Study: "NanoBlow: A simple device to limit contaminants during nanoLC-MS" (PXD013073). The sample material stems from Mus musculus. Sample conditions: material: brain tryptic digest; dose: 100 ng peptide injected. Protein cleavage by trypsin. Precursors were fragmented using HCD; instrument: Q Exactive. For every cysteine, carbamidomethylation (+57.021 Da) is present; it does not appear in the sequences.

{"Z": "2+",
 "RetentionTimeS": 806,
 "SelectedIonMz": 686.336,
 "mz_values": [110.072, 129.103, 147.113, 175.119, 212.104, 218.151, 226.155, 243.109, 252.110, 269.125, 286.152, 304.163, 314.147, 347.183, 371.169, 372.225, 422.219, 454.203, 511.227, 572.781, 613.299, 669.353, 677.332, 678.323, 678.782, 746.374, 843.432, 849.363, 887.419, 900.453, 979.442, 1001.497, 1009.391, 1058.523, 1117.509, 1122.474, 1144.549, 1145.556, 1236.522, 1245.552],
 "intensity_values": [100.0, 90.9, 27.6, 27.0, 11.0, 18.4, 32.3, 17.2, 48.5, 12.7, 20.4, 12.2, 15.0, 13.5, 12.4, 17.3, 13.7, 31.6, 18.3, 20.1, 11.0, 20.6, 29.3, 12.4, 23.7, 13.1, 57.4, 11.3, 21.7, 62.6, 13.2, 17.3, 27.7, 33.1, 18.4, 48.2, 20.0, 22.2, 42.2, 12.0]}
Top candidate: GAGGAGTGPGGGGSGGVAK (fairly confident, 90%)
Modified residues: none
Elemental formula: C54H90N20O22
Share of listed intensity explained: 48%
Bonds covered: 8 of 18
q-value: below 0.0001
Residues whose order the peaks leave open: G1-G4, G10-V17
Fragment ions: y1-H2O = 129.103, y1 = 147.113, internal GPG = 212.104, y2 = 218.151, b4 = 243.109, internal GPGG = 269.125, a5 = 286.152, b5 = 314.147, b6 = 371.169, y11++ = 422.219, b7-H2O = 454.203, b8-H2O = 511.227, y17-H2O++ = 613.299, prec-H2O++ = 677.332, y10 = 746.374, y11 = 843.432, y12 = 900.453, y13 = 1001.497, y14 = 1058.523